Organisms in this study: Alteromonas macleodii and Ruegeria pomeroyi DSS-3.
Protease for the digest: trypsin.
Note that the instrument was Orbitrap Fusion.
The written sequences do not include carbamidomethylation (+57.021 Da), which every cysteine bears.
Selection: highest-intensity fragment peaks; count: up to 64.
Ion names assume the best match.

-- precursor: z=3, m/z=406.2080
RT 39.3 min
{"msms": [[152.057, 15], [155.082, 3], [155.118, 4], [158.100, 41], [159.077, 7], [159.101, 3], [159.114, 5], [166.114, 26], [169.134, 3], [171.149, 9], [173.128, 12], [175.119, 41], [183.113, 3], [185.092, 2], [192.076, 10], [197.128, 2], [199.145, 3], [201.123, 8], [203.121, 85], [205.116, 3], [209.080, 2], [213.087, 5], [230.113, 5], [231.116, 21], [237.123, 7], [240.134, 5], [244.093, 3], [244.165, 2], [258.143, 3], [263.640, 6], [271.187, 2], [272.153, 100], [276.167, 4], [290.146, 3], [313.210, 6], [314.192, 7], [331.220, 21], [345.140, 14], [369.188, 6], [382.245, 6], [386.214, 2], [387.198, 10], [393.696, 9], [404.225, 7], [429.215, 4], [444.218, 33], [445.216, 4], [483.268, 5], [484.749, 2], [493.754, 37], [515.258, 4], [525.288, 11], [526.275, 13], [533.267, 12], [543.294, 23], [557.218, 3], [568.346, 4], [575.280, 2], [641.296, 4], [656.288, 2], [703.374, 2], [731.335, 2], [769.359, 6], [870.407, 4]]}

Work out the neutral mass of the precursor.
1215.602 Da. Working: subtract the proton mass 1.00728 from the m/z, then multiply by 3.

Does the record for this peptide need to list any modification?
None to report.

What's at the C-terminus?
Arginine, symbol R.

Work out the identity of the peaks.
m/z 175.119: y1 +R
m/z 331.220: y2 +R
m/z 166.114: y2^2
m/z 543.294: y4 +PD
m/z 272.153: y4^2
m/z 393.696: y7^2 +GAD
m/z 444.218: y8^2 +T
m/z 493.754: y9^2 +V
m/z 231.116: b2 +MV
m/z 313.210: y2-H2O
m/z 314.192: y2-NH3
m/z 429.215: y3-NH3
m/z 525.288: y4-H2O
m/z 526.275: y4-NH3
m/z 263.640: y4-NH3^2
m/z 641.296: y5-NH3
m/z 769.359: y7-NH3
m/z 870.407: y8-NH3
m/z 484.749: y9-H2O^2
m/z 203.121: a2
m/z 159.077: internal-TG
m/z 171.149: internal-VV-CO
m/z 173.128: internal-VT-CO
m/z 183.113: internal-VT-H2O
m/z 185.092: internal-DP-CO
m/z 199.145: internal-VV
m/z 201.123: internal-VT
m/z 213.087: internal-DP
m/z 230.113: internal-TGA
m/z 240.134: internal-VTG-H2O
m/z 244.093: internal-GAD
m/z 258.143: internal-VTG
m/z 345.140: internal-TGAD
m/z 369.188: internal-PDR

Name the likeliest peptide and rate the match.
MVVTGADPDRR
Estimated confidence: 99%
Could also be: none close
Probably mixed in: SVKPVGIEQTR (3+), giving y2 276.167, y3 404.225, y4 533.267, b6 568.346, y6 703.374